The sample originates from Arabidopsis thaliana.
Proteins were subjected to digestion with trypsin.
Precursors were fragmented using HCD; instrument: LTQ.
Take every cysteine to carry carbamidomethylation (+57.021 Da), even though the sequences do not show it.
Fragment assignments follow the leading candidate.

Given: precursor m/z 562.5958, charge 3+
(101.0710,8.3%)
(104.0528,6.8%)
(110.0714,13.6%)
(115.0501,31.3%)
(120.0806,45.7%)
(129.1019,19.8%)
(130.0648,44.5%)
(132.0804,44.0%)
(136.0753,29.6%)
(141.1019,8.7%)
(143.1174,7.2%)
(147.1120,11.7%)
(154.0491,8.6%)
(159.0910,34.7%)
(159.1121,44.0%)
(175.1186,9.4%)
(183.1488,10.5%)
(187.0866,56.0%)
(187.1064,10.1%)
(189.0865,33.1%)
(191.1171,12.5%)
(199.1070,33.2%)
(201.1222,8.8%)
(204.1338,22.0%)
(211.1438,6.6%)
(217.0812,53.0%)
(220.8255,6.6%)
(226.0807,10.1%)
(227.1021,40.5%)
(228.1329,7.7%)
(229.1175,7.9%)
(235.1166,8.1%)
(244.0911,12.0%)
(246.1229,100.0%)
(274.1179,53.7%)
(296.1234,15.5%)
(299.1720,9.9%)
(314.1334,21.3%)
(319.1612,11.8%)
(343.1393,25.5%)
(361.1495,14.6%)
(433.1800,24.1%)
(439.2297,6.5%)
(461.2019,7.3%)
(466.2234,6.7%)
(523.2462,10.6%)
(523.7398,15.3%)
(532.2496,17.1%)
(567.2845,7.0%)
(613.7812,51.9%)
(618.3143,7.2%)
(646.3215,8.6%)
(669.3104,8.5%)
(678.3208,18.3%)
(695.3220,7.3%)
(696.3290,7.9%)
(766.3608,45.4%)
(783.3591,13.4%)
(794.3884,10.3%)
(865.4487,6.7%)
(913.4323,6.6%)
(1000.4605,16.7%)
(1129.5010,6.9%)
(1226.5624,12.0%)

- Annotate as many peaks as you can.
  imm H: 110.0714
imm F: 120.0806
imm Y: 136.0753
imm W: 159.0910
int SV-CO: 159.1121
int SV: 187.1064
int ES-CO: 189.0865
int PE-CO: 199.1070
int ES: 217.0812
int PE: 227.1021
int PH: 235.1166
a2: 246.1229
b2: 274.1179
y2: 296.1234
int PES: 314.1334
b3-H2O: 343.1393
b3: 361.1495
y3: 433.1800
int PESF: 461.2019
y4: 532.2496
y10^2+: 613.7812
y5: 669.3104
y6: 766.3608
y7: 913.4323
y8: 1000.4605
y9: 1129.5010
y10: 1226.5624

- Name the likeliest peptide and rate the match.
  SWSVPESFPHVHNY
Probability: 99%

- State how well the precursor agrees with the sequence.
  With a calculated m/z of 562.5951, the error comes to +1.3 ppm.

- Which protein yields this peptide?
  Glutathione S-transferase DHAR1, mitochondrial (DHAR1, Q9FWR4), residues 170 to 183; the same sequence is also encoded elsewhere (other genes: 3).

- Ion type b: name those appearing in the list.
  b2 and b3.

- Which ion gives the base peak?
  The peak at m/z 246.1229 is a2: the first 2 residues (SW), charge 1+, minus CO.